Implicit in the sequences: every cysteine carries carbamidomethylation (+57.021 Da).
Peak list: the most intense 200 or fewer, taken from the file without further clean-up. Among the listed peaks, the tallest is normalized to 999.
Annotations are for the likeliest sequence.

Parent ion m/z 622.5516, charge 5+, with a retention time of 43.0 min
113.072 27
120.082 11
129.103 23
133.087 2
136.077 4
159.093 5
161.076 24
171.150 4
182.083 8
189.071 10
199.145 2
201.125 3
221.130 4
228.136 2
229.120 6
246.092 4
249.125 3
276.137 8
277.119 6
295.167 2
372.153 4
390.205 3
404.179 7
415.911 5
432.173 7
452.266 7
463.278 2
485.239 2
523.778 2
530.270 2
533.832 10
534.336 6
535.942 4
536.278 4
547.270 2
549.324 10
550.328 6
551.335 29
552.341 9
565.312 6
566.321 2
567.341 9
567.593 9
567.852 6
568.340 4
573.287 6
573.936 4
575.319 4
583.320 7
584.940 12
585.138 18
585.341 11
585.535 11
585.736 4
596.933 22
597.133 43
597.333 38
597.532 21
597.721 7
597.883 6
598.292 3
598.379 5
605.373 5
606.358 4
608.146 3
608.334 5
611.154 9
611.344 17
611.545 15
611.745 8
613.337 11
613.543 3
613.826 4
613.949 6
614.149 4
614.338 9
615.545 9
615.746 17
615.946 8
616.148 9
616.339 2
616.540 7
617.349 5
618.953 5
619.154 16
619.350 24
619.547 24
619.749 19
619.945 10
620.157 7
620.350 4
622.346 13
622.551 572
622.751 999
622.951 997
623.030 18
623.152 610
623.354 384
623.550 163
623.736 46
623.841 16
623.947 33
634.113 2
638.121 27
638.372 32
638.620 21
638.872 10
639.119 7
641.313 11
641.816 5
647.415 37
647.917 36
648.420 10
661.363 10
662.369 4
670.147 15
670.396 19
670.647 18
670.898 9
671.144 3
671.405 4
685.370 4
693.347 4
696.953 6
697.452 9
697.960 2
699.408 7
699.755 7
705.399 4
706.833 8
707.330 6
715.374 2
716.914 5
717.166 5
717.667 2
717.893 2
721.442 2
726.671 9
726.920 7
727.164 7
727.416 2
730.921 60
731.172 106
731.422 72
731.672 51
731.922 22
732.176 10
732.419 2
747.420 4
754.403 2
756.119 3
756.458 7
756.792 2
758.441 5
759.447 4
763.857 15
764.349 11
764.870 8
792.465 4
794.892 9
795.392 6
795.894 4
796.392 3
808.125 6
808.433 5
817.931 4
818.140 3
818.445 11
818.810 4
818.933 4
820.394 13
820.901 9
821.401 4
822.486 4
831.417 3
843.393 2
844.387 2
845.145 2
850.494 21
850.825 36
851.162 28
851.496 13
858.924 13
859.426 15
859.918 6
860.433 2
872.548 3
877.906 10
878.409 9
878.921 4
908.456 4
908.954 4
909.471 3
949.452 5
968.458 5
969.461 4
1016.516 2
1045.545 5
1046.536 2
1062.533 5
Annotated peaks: y9(2+) at 533.832; y10(2+) +K at 597.883; y11(2+) +V at 647.415; y12(2+) +V at 696.953; y20(3+) at 756.119; y22(3+) +GE at 818.140; y23(3+) +P at 850.494; y26(5+) +GWK at 584.940; b2 +GM at 189.071; b3 +G at 246.092; b4 +W at 432.173; b8 at 843.393; b15(2+) at 794.892; b15(3+) at 530.270; b16(2+) +Q at 858.924; b17(2+) +V at 908.456; y1-18 at 129.103; a2 at 161.076; a4 at 404.179; precursor-18(5+) at 618.953; precursor(5+) at 622.551; immonium F at 120.082; immonium W at 159.093; y9(2+) M+1 at 534.336; y26(5+) M+1 at 585.138; y26(5+) M+2 at 585.341; precursor-18(5+) M+1 at 619.154; precursor-18(5+) M+2 at 619.350; precursor-18(5+) M+3 at 619.547; precursor(5+) M+1 at 622.751; precursor(5+) M+2 at 622.951; precursor(5+) M+3 at 623.152; y11(2+) M+1 at 647.917; y11(2+) M+2 at 648.420; y12(2+) M+1 at 697.452; y12(2+) M+2 at 697.960; y20(3+) M+1 at 756.458; y20(3+) M+2 at 756.792; b15(2+) M+1 at 795.392; b15(2+) M+2 at 795.894; b15(2+) M+3 at 796.392; y23(3+) M+1 at 850.825; y23(3+) M+2 at 851.162; y23(3+) M+3 at 851.496; b16(2+) M+1 at 859.426; b17(2+) M+1 at 908.954
Putative IDs:
1. GMGWKPGEGIGRTFNQVVKPRVNSLRPK - very likely
Molecular formula: C138H226N44O36S
Monoisotopic mass: 3107.6927 Da
Matched intensity: 64%
Cleavages seen: 11 of 27
From protein: G-patch domain and KOW motifs-containing protein (GPKOW, Q92917)
Taxon: Homo sapiens
Precursor neutral mass: 3107.722 Da

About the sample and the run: The material is from Homo sapiens. Proteins were proteolysed with trypsin. The fragments were produced by HCD.